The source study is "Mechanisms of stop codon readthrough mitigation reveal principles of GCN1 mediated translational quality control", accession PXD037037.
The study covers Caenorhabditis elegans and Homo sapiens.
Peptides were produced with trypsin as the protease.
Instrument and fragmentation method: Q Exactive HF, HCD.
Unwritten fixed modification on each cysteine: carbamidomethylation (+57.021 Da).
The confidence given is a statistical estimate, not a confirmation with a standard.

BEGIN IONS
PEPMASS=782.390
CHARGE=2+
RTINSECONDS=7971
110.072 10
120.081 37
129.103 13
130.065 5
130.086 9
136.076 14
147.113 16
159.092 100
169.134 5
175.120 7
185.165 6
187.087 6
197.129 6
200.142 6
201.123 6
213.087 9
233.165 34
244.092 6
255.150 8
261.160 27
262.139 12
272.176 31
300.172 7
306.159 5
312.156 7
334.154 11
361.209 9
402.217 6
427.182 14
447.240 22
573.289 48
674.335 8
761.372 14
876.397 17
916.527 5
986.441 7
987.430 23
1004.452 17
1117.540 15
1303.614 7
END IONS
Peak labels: y1 +K 147.113 | y2 +D 262.139 | y3 +V 361.209 | y5 +PD 573.289 | y6 +T 674.335 | y7 +S 761.372 | y8 +D 876.397 | y9 +Q 1004.452 | y10 +I 1117.540 | y11 +W 1303.614 | b2 +LF 261.160 | b3 +W 447.240 | y1-H2O 129.103 | y1-NH3 130.086 | y9-H2O 986.441 | y9-NH3 987.430 | a2 233.165 | int PD 213.087 | int QD 244.092 | int WI-CO 272.176 | int WI 300.172 | int FW-CO 306.159 | int PDV 312.156 | int FW 334.154 | int PDVD 427.182 | Imm-F 120.081 | Imm-W 159.092
Top candidate: LFWIQDSTPDVDK
Probability: 0.99
Other possibilities: n/a
Intensity explained: 85%; Bond coverage: 10 of 12; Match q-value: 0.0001; Source protein: Proteasomal ubiquitin receptor ADRM1 homolog (rpn-13, Q09289); Location: 106-118; Species: Caenorhabditis elegans; Observed mass: 1562.765 Da; Stretches of unproven order: L1-F2, P9-D10